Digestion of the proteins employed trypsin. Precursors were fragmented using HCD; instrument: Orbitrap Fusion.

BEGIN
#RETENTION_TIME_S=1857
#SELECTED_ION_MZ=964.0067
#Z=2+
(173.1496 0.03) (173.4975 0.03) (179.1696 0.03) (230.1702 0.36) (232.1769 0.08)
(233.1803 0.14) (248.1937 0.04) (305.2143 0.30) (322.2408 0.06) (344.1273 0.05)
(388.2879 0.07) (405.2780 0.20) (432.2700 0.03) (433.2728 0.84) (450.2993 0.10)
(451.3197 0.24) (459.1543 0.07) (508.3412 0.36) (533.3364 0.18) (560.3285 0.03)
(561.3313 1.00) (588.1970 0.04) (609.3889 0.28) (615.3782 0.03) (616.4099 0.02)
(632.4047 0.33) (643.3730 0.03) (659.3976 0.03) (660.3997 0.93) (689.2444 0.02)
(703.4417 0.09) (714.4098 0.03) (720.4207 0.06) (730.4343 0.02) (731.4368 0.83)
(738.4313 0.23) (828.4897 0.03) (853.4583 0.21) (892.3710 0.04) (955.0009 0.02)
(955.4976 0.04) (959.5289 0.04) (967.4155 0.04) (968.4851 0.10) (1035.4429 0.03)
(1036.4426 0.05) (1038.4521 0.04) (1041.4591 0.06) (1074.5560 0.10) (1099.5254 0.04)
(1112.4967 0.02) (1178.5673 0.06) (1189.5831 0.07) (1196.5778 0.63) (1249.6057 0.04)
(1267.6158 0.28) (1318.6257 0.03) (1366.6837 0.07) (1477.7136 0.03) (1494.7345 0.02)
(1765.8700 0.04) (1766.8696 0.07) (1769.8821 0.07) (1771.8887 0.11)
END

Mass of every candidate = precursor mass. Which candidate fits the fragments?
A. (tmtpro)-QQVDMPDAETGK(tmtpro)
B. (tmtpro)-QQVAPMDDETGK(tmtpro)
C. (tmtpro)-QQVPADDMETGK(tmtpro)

Answer: B ((tmtpro)-QQVAPMDDETGK(tmtpro)). How many b and y ions match? 12 for A, 20 for B and 14 for C.

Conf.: secure
What each peak is:
mz,ion
561.3313,b(2)
660.3997,b(3)
433.2728,b(1)
731.4368,b(4)
1196.5778,y(8)
508.3412,y(2)
632.4047,a(3)
305.2143,cleaved tag
609.3889,y(3)
1267.6158,y(9)
451.3197,y(1)
738.4313,y(4)
853.4583,y(5)
405.2780,a(1)
533.3364,a(2)
968.4851,y(6)
1074.5560,b(7)
703.4417,a(4)
1189.5831,b(8)
1366.6837,y(10)
459.1543,PMDD internal
720.4207,y(4)-H2O
1178.5673,y(8)-H2O
344.1273,PMD internal
1099.5254,y(7)
955.4976,p-NH3 2+
588.1970,PMDDE internal
959.5289,b(6)
1249.6057,y(9)-H2O
714.4098,b(4)-NH3
1318.6257,b(9)
643.3730,b(3)-NH3
1477.7136,y(11)-NH3
828.4897,b(5)
1494.7345,y(11)
689.2444,PMDDET internal
955.0009,p-H2O 2+